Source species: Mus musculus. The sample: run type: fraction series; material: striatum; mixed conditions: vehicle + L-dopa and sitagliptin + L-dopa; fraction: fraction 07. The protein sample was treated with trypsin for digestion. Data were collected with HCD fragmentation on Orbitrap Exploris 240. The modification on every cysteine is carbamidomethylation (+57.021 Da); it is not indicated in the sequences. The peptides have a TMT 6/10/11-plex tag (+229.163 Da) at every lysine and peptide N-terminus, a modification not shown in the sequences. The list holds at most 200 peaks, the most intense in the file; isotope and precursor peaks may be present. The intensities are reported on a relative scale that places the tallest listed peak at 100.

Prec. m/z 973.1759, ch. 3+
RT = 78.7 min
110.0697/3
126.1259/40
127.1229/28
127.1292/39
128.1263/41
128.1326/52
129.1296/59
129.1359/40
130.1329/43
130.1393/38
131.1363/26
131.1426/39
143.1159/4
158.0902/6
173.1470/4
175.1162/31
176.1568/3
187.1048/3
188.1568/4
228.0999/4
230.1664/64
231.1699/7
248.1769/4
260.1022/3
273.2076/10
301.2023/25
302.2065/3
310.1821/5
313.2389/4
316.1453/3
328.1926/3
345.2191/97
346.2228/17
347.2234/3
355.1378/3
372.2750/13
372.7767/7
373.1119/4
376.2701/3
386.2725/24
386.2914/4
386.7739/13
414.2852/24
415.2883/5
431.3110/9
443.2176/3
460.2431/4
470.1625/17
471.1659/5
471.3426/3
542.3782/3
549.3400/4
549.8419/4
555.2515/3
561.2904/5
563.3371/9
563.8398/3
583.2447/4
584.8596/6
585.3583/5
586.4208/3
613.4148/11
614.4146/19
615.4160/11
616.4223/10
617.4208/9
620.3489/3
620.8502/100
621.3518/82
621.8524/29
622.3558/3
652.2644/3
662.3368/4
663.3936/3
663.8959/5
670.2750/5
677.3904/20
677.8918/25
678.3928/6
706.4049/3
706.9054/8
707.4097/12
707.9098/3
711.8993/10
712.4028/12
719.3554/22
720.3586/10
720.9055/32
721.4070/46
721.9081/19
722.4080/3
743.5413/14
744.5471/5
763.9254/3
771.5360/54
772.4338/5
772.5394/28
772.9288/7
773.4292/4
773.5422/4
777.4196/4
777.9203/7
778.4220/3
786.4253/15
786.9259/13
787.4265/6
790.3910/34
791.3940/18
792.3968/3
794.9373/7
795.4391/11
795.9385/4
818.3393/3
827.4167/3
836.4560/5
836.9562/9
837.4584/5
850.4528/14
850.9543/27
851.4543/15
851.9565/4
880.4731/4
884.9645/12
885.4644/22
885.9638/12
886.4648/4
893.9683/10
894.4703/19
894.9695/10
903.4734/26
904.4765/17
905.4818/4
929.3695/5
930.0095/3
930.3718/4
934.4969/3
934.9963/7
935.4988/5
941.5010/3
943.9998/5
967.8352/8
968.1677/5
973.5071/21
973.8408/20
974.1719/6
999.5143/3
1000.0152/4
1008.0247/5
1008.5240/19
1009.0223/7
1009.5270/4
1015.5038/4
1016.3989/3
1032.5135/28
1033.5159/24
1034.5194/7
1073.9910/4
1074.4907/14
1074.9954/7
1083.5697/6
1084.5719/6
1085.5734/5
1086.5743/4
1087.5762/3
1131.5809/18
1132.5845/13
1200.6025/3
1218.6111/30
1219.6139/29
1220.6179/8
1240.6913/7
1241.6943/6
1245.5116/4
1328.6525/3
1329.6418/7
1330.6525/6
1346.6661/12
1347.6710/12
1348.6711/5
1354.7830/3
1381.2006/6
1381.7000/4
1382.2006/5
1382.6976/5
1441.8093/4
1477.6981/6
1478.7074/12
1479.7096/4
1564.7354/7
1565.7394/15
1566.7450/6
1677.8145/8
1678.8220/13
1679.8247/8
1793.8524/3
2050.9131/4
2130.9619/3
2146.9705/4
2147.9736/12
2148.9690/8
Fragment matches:
  175.1162 y1
  345.2191 y3
  460.2431 y4
  561.2904 y5
  662.3368 y6
  719.3554 y7
  790.3910 y8
  903.4734 y9
  1032.5135 y10
  1131.5809 y11
  1218.6111 y12
  1346.6661 y13
  1477.6981 y14
  1564.7354 y15
  1677.8145 y16
  2146.9705 y20
  1073.9910 y20²⁺
  301.2023 b1
  414.2852 b2
  771.5360 b3
  386.2725 b3²⁺
  563.3371 b6²⁺
  1240.6913 b7
  620.8502 b7²⁺
  677.3904 b8²⁺
  720.9055 b9²⁺
  786.4253 b10²⁺
  850.4528 b11²⁺
  893.9683 b12²⁺
  1008.0247 b14²⁺
  158.0902 y1-NH3
  328.1926 y3-NH3
  443.2176 y4-NH3
  885.4644 y9-H2O
  1200.6025 y12-H2O
  1328.6525 y13-H2O
  1329.6418 y13-NH3
  711.8993 b9-H2O²⁺
  777.4196 b10-H2O²⁺
  884.9645 b12-H2O²⁺
  934.4969 b13-H2O²⁺
  934.9963 b13-NH3²⁺
  999.5143 b14-NH3²⁺
  273.2076 a1
  386.2914 a2
  743.5413 a3
  187.1048 int SV
  260.1022 int MQ
  316.1453 int DLS
  355.1378 int PPC
  373.1119 int PCD
  470.1625 int PPCD
  471.3426 int LK
  583.2447 int PPCDL
  670.2750 int PPCDLS
  230.1664 whole tag
  126.1259 reporter ion
  127.1229 reporter ion
  127.1292 reporter ion
  128.1263 reporter ion
  128.1326 reporter ion
  129.1296 reporter ion
  129.1359 reporter ion
  130.1329 reporter ion
  130.1393 reporter ion
  131.1363 reporter ion
  131.1426 reporter ion
  231.1699 whole tag isotope
  302.2065 b1 isotope
  346.2228 y3 isotope
  347.2234 y3 2nd isotope
  386.7739 b3²⁺ isotope
  415.2883 b2 isotope
  471.1659 int PPCD isotope
  563.8398 b6²⁺ isotope
  621.3518 b7²⁺ isotope
  621.8524 b7²⁺ 2nd isotope
  622.3558 b7²⁺ 3rd isotope
  677.8918 b8²⁺ isotope
  678.3928 b8²⁺ 2nd isotope
  712.4028 b9-H2O²⁺ isotope
  720.3586 y7 isotope
  721.4070 b9²⁺ isotope
  721.9081 b9²⁺ 2nd isotope
  722.4080 b9²⁺ 3rd isotope
  744.5471 a3 isotope
  772.5394 b3 isotope
  773.5422 b3 2nd isotope
  786.9259 b10²⁺ isotope
  787.4265 b10²⁺ 2nd isotope
  791.3940 y8 isotope
  792.3968 y8 2nd isotope
  850.9543 b11²⁺ isotope
  851.4543 b11²⁺ 2nd isotope
  851.9565 b11²⁺ 3rd isotope
  886.4648 y9-H2O isotope
  894.4703 b12²⁺ isotope
  894.9695 b12²⁺ 2nd isotope
  904.4765 y9 isotope
  905.4818 y9 2nd isotope
  935.4988 b13-NH3²⁺ isotope
  1000.0152 b14-NH3²⁺ isotope
  1033.5159 y10 isotope
  1034.5194 y10 2nd isotope
  1132.5845 y11 isotope
  1219.6139 y12 isotope
  1220.6179 y12 2nd isotope
  1241.6943 b7 isotope
  1330.6525 y13-NH3 isotope
  1347.6710 y13 isotope
  1348.6711 y13 2nd isotope
  1678.8220 y16 isotope
  1679.8247 y16 2nd isotope
Rank 1: ALKPPCDLSMQSVEIAGTTDGIR
Match probability: 99%
Calculated mass: 2916.5455 Da; Error: -13.6 ppm; Share of listed intensity explained: 78%; Backbone bonds with an ion: 19 of 22; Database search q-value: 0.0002; Observed mass: 2916.506 Da; Stretches of unproven order: P4-C6, G21-I22